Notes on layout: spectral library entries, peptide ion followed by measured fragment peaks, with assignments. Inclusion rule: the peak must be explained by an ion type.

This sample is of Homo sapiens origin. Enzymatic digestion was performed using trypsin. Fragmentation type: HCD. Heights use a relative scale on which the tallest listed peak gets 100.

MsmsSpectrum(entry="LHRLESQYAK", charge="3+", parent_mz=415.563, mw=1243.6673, ms2=[(101.07, 9, "immonium Q"), (110.07, 59, "immonium H"), (129.10, 88, "y(1)-H2O"), (130.09, 50, "y(1)-NH3"), (136.08, 77, "immonium Y"), (147.11, 51, "y(1)"), (218.15, 21, "y(2)"), (251.15, 13, "b(2)"), (325.19, 8, "b(5)^2+"), (377.87, 58, "y(9)^3+"), (381.21, 10, "y(3)"), (423.73, 18, "b(7)-H2O^2+"), (432.74, 27, "b(7)^2+"), (497.77, 26, "y(8)^2+"), (514.27, 9, "b(8)^2+"), (557.79, 12, "y(9)-NH3^2+"), (566.30, 100, "y(9)^2+"), (596.30, 10, "y(5)"), (864.47, 18, "b(7)")])
Confidence: 99%

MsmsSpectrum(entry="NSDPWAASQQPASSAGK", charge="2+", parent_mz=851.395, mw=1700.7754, ms2=[(129.10, 27, "y(1)-H2O"), (159.09, 16, "immonium W"), (184.07, 9, "b(2)-H2O"), (185.05, 11, "b(2)-NH3"), (202.08, 32, "b(2)"), (204.13, 20, "y(2)"), (256.14, 31, "internal PW-CO"), (275.17, 7, "y(3)"), (284.14, 45, "internal PW"), (299.10, 12, "b(3)-H2O"), (317.11, 19, "b(3)"), (355.18, 44, "internal PWA"), (362.20, 21, "y(4)"), (414.16, 11, "b(4)"), (426.21, 12, "internal PWAA"), (449.24, 21, "y(5)"), (600.23, 9, "b(5)"), (617.32, 100, "y(7)"), (671.27, 24, "b(6)"), (693.34, 61, "y(14)^2+"), (728.35, 11, "y(8)-NH3"), (742.31, 21, "b(7)"), (745.38, 19, "y(8)"), (873.43, 12, "y(9)"), (960.47, 74, "y(10)"), (1031.51, 86, "y(11)"), (1085.47, 10, "b(10)"), (1102.55, 70, "y(12)"), (1288.61, 16, "y(13)"), (1385.67, 30, "y(14)")])
Confidence: 99%

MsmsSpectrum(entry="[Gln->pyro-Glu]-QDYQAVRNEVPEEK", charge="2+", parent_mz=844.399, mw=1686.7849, ms2=[(129.10, 19, "y(1)-H2O"), (130.09, 10, "y(1)-NH3"), (136.08, 13, "immonium Y"), (147.11, 20, "y(1)"), (199.11, 5, "internal PE-CO"), (227.10, 13, "internal PE"), (258.14, 23, "y(2)-H2O"), (276.15, 32, "y(2)"), (356.14, 18, "internal PEE"), (484.24, 9, "y(4)-H2O"), (502.25, 100, "y(4)"), (589.22, 6, "b(5)"), (601.32, 6, "y(5)"), (731.37, 12, "y(12)^2+"), (1000.50, 9, "y(8)"), (1087.48, 46, "b(9)"), (1186.55, 82, "b(10)"), (1412.65, 22, "b(12)"), (1541.68, 9, "b(13)")])
Confidence: 99%

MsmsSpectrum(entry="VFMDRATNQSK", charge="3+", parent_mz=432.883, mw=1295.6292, ms2=[(101.07, 6, "immonium Q"), (120.08, 87, "immonium F"), (129.10, 37, "y(1)-H2O"), (130.09, 20, "y(1)-NH3"), (147.11, 26, "y(1)"), (219.15, 41, "a(2)"), (234.14, 18, "y(2)"), (247.14, 7, "b(2)"), (402.72, 11, "y(7)^2+"), (460.23, 11, "y(8)^2+"), (516.75, 7, "y(9)-H2O^2+"), (517.24, 12, "y(9)-NH3^2+"), (525.75, 88, "y(9)^2+"), (590.78, 13, "y(10)-NH3^2+"), (599.29, 100, "y(10)^2+")])
Confidence: 99%